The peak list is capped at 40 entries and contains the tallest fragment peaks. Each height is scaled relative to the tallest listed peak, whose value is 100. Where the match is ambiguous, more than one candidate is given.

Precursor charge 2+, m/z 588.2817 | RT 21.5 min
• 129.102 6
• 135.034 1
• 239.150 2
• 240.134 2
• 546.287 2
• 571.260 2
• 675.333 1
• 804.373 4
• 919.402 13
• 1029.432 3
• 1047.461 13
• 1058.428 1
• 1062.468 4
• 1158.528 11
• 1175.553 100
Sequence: KQDEEEREL [very strong]
Mods: none
Theoretical neutral mass: 1174.5466 Da
Precursor mass error: +1.9 ppm
Matched intensity: 83%
Bonds covered: 5 of 8
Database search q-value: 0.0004
Protein: RNA polymerase-associated protein CTR9 homolog (CTR9, Q6PD62)
Observed mass: 1174.549 Da
Order not shown by the fragments: E6-L9
Peak labels: 239.150 is b(2)-18, 240.134 is b(2)-17, 546.287 is y(4), 675.333 is y(5), 804.373 is y(6), 919.402 is y(7), 1047.461 is y(8), 1175.553 is p

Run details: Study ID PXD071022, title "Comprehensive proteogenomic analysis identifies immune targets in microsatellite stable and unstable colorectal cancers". The specimen is from Homo sapiens. No protease digestion was performed before the peptides were measured. MS/MS acquired on Orbitrap Ascend.